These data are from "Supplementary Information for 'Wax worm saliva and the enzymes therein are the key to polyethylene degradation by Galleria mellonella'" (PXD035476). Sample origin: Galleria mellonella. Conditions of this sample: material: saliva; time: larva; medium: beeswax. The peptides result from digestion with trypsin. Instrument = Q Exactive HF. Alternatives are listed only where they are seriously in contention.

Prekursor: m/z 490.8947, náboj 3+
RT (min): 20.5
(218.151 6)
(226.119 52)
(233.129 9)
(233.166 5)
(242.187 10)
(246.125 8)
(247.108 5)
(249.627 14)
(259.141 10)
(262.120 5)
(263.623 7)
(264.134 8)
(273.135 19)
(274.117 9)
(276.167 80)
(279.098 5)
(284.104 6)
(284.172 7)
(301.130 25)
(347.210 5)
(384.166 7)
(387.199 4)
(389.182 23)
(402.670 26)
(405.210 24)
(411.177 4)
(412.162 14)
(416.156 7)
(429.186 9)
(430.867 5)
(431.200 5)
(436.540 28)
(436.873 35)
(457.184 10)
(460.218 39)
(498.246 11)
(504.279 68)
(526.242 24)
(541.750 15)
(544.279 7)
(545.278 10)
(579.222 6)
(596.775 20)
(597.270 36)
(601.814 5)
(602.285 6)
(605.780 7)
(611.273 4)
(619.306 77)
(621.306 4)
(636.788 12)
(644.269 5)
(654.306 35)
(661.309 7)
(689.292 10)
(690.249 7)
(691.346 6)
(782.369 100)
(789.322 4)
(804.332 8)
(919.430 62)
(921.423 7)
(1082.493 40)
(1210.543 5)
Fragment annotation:
782.369 y6
276.167 y2
619.306 y5
504.279 y4
919.430 y7
226.119 internal-PQ
1082.493 y8
460.218 y7++
597.270 y9-NH3++
436.873 y10+++ isotope
654.306 y10++
436.540 y10+++
301.130 internal-YH
526.242 internal-PQYH
405.210 y3
389.182 b3
596.775 y9-H2O++
273.135 internal-YH-CO
541.750 y8++
259.141 y2-NH3
233.129 a2
429.186 internal-QYH
804.332 internal-PQYHYD
605.780 y9++
416.156 internal-HYD
602.285 y5-NH3
579.222 internal-YHYD
279.098 internal-YD
1210.543 y9
387.199 y3-H2O
Sequence: YPQYHYDVETR [0.99]
Theoretical neutral mass: 1469.6575 Da
Error: +3.2 ppm
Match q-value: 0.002
Protein match: Arylphorin (LOC113516268, Q24995)
Residues: 18-28
Specificity: one end was not made by the enzyme